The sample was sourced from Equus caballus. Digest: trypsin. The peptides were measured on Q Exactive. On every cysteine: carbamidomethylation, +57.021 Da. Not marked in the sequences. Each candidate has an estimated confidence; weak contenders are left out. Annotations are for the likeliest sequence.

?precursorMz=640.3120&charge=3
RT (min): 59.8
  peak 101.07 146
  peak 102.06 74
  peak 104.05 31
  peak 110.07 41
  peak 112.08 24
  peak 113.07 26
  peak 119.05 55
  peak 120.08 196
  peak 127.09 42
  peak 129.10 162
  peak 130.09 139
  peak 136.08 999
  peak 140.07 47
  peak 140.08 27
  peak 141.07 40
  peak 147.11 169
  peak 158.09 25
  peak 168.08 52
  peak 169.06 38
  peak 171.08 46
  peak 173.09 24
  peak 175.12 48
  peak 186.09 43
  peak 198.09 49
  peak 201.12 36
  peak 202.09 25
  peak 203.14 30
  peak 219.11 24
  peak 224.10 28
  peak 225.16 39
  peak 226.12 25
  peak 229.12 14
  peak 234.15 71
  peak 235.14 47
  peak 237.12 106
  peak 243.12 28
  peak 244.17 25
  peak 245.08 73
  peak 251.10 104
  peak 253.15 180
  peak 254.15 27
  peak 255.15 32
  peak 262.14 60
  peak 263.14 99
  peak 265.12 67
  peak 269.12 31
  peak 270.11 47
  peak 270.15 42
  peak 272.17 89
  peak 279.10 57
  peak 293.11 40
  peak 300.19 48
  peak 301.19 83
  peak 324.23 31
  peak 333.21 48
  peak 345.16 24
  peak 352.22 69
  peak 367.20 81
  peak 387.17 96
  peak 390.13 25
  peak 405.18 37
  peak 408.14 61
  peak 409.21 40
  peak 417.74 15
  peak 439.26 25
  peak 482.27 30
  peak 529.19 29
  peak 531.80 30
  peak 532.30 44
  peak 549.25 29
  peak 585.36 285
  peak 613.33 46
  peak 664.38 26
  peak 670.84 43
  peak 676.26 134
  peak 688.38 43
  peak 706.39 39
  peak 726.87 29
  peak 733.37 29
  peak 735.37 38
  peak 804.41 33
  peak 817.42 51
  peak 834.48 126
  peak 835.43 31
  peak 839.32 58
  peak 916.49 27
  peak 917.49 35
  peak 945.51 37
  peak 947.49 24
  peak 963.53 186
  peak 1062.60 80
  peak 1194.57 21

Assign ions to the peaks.
a1	101.07
imm. E	102.06
imm. F	120.08
y1-H2O	129.10
y1-NH3	130.09
imm. Y	136.08
y1	147.11
a2	158.09
b2-H2O	168.08
b2-NH3	169.06
b2	186.09
internal VE-CO	201.12
internal VE	229.12
internal YV-CO	235.14
internal TY-CO	237.12
internal ED	245.08
internal DY-CO	251.10
y2	262.14
internal YV	263.14
internal TY	265.12
b3-H2O	269.12
b3-NH3	270.11
internal DY	279.10
internal YE	293.11
internal YED-H2O	390.13
internal YED	408.14
y3	409.21
y7++	417.74
y8++	482.27
y9++	531.80
y10++	613.33
y5	664.38
y11++	670.84
b6-H2O	676.26
y12++	735.37
y7	834.48
b7-H2O	839.32
y8-H2O	945.51
y8	963.53
y9	1062.60

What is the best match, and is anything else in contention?
QGTYEDYVEGLRVFDK (prob. 0.99)

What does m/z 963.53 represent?
m/z 963.53 is assigned as y8, that is, the last 8 residues (EGLRVFDK), charge 1+.

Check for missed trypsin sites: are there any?
The sequence shows 1: after R12.

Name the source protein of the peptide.
Myosin light polypeptide 6 (MYL6, A0A3Q2LC54), residues 83 to 98.

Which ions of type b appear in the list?
b2.